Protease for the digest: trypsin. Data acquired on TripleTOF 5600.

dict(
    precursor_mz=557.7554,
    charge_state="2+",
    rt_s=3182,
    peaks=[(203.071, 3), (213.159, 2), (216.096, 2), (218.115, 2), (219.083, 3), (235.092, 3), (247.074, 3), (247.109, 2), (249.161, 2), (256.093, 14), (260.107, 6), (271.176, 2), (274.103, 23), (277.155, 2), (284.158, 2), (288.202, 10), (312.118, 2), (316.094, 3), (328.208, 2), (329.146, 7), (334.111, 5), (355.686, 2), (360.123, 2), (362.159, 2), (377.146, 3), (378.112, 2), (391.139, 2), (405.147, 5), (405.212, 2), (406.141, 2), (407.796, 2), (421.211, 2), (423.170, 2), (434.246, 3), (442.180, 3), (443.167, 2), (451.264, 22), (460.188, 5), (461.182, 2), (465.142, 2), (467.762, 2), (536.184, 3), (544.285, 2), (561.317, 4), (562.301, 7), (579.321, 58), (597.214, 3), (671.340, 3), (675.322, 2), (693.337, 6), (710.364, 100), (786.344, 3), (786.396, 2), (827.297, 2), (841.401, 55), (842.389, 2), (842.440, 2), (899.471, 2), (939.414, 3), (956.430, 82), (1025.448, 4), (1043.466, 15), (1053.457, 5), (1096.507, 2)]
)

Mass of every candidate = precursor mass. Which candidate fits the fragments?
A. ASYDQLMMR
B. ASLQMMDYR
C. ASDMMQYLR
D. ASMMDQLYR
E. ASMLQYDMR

Candidate C: ASDMMQYLR. Count the b and y ions that match: 2 for A, 2 for B, 13 for C, 5 for D and 2 for E.

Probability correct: 99%
Marked peaks: 247.074 -> internal DM; 249.161 -> internal YL-CO; 256.093 -> b3-H2O; 260.107 -> internal MQ; 271.176 -> y2-NH3; 274.103 -> b3; 277.155 -> internal YL; 288.202 -> y2; 355.686 -> y5++; 377.146 -> a4; 378.112 -> internal DMM; 405.147 -> b4; 405.212 -> internal QYL; 421.211 -> y6++; 423.170 -> internal MQY; 434.246 -> y3-NH3; 451.264 -> y3; 536.184 -> b5; 561.317 -> y4-H2O; 562.301 -> y4-NH3; 579.321 -> y4; 693.337 -> y5-NH3; 710.364 -> y5; 827.297 -> b7; 841.401 -> y6; 939.414 -> y7-NH3; 956.430 -> y7; 1025.448 -> y8-H2O; 1043.466 -> y8